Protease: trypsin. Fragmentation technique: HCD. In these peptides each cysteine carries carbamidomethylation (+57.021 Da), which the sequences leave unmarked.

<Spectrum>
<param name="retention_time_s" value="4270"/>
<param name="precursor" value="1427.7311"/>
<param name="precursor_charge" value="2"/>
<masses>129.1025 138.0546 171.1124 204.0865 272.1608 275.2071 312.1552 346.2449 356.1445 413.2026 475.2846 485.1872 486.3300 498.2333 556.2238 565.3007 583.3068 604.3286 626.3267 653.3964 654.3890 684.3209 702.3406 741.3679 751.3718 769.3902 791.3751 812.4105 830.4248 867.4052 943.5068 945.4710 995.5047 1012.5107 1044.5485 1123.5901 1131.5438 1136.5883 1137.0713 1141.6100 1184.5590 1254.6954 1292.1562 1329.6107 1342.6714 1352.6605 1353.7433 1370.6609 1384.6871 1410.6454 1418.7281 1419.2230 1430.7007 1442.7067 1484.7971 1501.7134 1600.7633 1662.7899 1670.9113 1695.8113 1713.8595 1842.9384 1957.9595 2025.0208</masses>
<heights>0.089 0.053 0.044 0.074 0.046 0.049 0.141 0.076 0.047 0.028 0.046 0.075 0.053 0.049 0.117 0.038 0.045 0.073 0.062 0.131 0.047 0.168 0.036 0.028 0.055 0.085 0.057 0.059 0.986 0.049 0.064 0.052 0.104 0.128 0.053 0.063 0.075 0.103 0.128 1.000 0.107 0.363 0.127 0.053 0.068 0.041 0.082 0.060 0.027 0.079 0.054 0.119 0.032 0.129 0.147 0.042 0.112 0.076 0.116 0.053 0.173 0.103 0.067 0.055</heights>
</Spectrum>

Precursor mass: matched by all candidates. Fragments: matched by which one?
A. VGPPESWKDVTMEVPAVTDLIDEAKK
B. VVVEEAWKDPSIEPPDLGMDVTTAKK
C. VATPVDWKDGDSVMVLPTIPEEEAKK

C fits best. A count of matched b and y ions gives 3 for A, 3 for B and 28 for C.

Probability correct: 0.99
Interpreted peaks: 129.10 -> y1-H2O; 171.11 -> b2; 272.16 -> b3; 275.21 -> y2; 312.16 -> int. PVD; 346.24 -> y3; 356.14 -> int. PEE; 413.20 -> int. TPVD; 475.28 -> y4; 485.19 -> int. PEEE; 498.23 -> int. PVDW; 556.22 -> int. PEEEA; 565.30 -> b6-H2O; 583.31 -> b6; 604.33 -> y5; 626.33 -> int. PVDWK; 684.32 -> int. PEEEAK; 751.37 -> b7-H2O; 769.39 -> b7; 812.41 -> y7-H2O; 830.42 -> y7; 943.51 -> y8; 1012.51 -> b9; 1044.55 -> y9; 1123.59 -> y10-H2O; 1136.59 -> y20^2+; 1141.61 -> y10; 1184.56 -> b11; 1254.70 -> y11; 1292.16 -> y23^2+; 1342.67 -> y24^2+; 1352.66 -> b13-H2O; 1353.74 -> y12; 1370.66 -> b13; 1418.73 -> parent-H2O^2+; 1419.22 -> parent-NH3^2+; 1484.80 -> y13; 1501.71 -> b14; 1600.76 -> b15; 1670.91 -> y15; 1695.81 -> b16-H2O; 1713.86 -> b16; 1842.94 -> y17; 1957.96 -> y18; 2025.02 -> b19